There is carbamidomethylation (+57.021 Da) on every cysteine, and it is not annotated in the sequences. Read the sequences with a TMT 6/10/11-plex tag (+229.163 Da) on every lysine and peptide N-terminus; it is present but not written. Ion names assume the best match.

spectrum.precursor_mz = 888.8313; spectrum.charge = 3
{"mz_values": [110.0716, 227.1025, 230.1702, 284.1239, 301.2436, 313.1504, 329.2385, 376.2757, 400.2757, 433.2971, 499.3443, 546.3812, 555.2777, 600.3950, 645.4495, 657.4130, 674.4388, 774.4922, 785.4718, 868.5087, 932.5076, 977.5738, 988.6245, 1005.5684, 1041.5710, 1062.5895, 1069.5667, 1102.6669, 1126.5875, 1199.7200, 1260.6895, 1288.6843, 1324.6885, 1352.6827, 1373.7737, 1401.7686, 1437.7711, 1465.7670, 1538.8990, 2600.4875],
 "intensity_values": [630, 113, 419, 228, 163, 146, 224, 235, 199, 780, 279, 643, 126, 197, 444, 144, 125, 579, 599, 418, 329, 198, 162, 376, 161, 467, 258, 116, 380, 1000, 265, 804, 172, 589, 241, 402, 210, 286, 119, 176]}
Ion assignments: 110.0716 Imm-H | 227.1025 internal-PE | 230.1702 cleaved tag | 284.1239 internal-GPE | 301.2436 a1 | 313.1504 internal-PNT | 329.2385 b1 | 376.2757 y1 | 400.2757 b2 | 433.2971 y2 | 499.3443 b3 | 546.3812 y3 | 555.2777 internal-PNTIE | 600.3950 b4 | 645.4495 y4 | 657.4130 b5 | 774.4922 y5 | 785.4718 b6 | 868.5087 b7-CH4SO | 932.5076 b7 | 988.6245 y7 | 1005.5684 b8-CH4SO | 1041.5710 a8 | 1062.5895 b9-CH4SO | 1069.5667 b8 | 1102.6669 y8 | 1126.5875 b9 | 1199.7200 y9 | 1288.6843 b11-CH4SO | 1324.6885 a11 | 1352.6827 b11 | 1401.7686 b12-CH4SO | 1437.7711 a12 | 1465.7670 b12 | 1538.8990 y12
Top hit: VAVTGQM[Oxidation]HGPELPNTIEVLGK 0.99
Modified residues: oxidation on M7 | Intensity explained: 93% | Backbone bonds with an ion: 18 of 20 | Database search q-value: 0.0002 | From protein: Glutamate--tRNA ligase (gltX, P67021) | Protein positions: 453-473 | Neutral mass: 2663.472 Da | Residues the ladder does not order: P10-E11, T15-I16

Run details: The biological material was derived from Staphylococcus aureus. The sample: tmt mix: ticagrelor doses and temperatures (2D thermal proteome profiling). Digestion enzyme: trypsin. These spectra were measured on Q Exactive.